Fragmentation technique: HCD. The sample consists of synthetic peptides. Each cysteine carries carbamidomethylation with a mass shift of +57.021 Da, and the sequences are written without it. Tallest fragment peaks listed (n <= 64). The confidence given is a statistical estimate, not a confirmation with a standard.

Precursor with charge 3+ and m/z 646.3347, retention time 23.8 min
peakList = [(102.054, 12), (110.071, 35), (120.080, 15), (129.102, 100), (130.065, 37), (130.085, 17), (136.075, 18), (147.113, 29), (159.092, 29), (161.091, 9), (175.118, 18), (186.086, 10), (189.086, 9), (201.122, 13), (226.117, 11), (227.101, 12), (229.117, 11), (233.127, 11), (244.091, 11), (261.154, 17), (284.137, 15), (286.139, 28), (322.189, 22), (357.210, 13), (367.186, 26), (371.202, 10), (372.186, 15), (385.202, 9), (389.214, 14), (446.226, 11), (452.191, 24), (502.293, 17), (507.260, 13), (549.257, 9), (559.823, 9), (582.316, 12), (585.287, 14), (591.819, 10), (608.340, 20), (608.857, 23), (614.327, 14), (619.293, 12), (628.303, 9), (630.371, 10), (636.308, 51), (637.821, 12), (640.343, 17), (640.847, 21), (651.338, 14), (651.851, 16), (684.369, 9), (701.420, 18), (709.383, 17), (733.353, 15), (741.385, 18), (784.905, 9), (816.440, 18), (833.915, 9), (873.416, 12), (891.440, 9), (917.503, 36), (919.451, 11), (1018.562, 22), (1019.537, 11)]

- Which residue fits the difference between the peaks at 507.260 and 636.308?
  The gap comes to 129.048. The residue that fits is glutamate (E), residue mass 129.043.

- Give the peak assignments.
  147.113 y1; 261.154 y2; 389.214 y3; 502.293 y4; 701.420 y6; 917.503 y8; 1018.562 y9; 651.338 y11^2+; 322.189 b3; 507.260 b5; 636.308 b6; 733.353 b7; 367.186 b7^2+; 919.451 b8; 129.102 y1-H2O; 130.085 y1-NH3; 371.202 y3-H2O; 372.186 y3-NH3; 619.293 b6-NH3; 891.440 a8; 640.343 p-H2O^3+; 452.191 internal HGQE; 102.054 immonium E; 110.071 immonium H; 159.092 immonium W

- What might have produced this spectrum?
  LAHGQEPWTTDAKIQNK [confident]

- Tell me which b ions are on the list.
  b3, b5, b6, b7 and b8.

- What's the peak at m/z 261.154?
  m/z 261.154, ion y2, the last 2 residues (NK), charge 1+.

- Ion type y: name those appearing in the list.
  y1, y2, y3, y4, y6, y8, y9 and y11.